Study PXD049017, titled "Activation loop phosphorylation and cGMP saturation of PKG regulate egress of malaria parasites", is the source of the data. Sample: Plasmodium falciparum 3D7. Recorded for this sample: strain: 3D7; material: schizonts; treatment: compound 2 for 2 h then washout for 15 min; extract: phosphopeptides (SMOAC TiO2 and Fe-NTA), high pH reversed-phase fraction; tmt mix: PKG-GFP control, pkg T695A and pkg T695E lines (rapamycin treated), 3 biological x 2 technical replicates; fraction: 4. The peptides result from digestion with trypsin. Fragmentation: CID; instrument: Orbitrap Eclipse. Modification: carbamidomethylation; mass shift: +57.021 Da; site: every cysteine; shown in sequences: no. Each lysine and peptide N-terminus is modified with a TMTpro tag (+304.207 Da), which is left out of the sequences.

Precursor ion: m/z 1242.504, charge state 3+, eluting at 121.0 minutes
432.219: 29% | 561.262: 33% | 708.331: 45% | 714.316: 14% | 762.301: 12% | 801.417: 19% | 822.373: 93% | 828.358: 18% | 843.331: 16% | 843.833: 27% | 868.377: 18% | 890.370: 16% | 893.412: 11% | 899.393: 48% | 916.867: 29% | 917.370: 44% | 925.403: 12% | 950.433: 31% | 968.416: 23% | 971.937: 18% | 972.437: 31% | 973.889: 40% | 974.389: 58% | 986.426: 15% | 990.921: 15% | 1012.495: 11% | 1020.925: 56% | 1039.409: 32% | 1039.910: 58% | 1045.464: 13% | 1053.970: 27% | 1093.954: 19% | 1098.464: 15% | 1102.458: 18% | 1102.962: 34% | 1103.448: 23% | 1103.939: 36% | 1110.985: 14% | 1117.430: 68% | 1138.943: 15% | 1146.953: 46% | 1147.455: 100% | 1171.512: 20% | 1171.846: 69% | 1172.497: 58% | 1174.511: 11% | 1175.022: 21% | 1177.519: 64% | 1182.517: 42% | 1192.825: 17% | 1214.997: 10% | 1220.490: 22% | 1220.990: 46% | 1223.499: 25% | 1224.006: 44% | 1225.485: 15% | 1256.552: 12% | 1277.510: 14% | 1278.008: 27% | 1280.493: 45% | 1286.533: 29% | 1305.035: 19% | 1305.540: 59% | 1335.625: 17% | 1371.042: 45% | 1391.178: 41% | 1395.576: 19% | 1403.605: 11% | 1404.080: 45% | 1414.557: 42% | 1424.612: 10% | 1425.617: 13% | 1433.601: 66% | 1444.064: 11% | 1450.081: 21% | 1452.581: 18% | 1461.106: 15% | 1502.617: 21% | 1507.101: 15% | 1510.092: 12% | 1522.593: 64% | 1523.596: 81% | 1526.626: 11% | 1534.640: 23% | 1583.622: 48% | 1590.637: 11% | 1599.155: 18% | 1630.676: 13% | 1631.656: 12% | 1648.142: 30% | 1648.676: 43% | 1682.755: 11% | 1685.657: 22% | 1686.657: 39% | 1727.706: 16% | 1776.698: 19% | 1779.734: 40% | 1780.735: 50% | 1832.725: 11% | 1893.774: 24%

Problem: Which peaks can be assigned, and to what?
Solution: 432.22 is y3; 561.26 is y4; 708.33 is y5; 714.32 is b3; 801.42 is b5-H3PO4; 822.37 is y6; 828.36 is b4; 843.33 is y13^2+; 843.83 is y13^2+ isotope; 893.41 is y7; 899.39 is b5; 916.87 is y14^2+; 917.37 is y14^2+ isotope; 950.43 is y8; 968.42 is b6-H2O; 973.89 is y15^2+; 974.39 is y15^2+ isotope; 986.43 is b6; 1039.41 is y16^2+; 1039.91 is y16^2+ isotope; 1117.43 is y9; 1146.95 is y18^2+; 1147.46 is y18^2+ isotope; 1172.50 is b8; 1182.52 is y10-H3PO4; 1220.49 is y19^2+; 1220.99 is y19^2+ isotope; 1277.51 is y20^2+; 1278.01 is y20^2+ isotope; 1280.49 is y10; 1286.53 is b9; 1335.63 is b10-H3PO4; 1424.61 is y12-H3PO4; 1425.62 is y12-H3PO4 isotope; 1433.60 is b10; 1502.62 is b11-H2O; 1522.59 is y12; 1523.60 is y12 isotope; 1630.68 is b12-H2O; 1631.66 is b12-NH3; 1685.66 is y13; 1686.66 is y13 isotope; 1779.73 is b13; 1780.74 is b13 isotope; 1832.73 is y14; 1893.77 is b14

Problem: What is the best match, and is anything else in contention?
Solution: S(ph)QNNASGENFSQMNFYNQYS(ph)GANFEQER, 0.98